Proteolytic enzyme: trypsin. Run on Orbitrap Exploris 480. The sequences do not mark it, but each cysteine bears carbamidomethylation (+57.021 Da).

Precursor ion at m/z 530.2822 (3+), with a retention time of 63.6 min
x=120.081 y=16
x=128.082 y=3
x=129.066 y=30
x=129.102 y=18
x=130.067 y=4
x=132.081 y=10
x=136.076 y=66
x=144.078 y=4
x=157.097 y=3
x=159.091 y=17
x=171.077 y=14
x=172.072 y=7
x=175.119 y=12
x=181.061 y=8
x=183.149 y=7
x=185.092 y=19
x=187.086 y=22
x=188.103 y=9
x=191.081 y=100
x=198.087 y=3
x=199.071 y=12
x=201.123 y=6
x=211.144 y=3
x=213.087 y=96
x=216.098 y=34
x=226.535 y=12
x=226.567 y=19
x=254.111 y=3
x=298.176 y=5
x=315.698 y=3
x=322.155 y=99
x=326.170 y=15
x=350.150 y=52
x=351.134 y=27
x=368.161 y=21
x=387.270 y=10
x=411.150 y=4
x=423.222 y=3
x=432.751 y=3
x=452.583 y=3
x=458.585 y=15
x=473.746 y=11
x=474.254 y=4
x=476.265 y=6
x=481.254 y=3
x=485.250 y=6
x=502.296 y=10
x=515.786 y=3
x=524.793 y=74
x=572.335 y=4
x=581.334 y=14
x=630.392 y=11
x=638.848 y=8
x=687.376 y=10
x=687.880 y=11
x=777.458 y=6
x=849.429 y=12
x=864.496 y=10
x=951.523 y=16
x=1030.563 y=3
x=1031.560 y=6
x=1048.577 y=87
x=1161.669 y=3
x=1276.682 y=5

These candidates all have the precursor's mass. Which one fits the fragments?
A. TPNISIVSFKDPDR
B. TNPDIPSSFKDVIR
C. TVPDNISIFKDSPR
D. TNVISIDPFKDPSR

Final answer: B, TNPDIPSSFKDVIR.

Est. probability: 99%
Labelled peaks: y9 (1048.58), y9(2+) (524.79), b2 (216.10), y8 (951.52), imm(F) (120.08), int. PDI (326.17), y12(3+) (458.59), y10(2+) (581.33), y1 (175.12), b2-NH3 (199.07), y12(2+) isotope (687.88), y5 (630.39), y7 (864.50), y12(2+) (687.38), y4 (502.30), y3 (387.27), a2 (188.10), y11(2+) (638.85), y6 (777.46), y8(2+) (476.27), y9-NH3 (1031.56), y11 (1276.68), int. IPS (298.18), y10-H2O(2+) (572.34), b4-NH3 (411.15), y9-H2O(2+) (515.79), b2-H2O (198.09), y7(2+) (432.75), int. PDIP (423.22), y9-H2O (1030.56), y5(2+) (315.70), y10 (1161.67)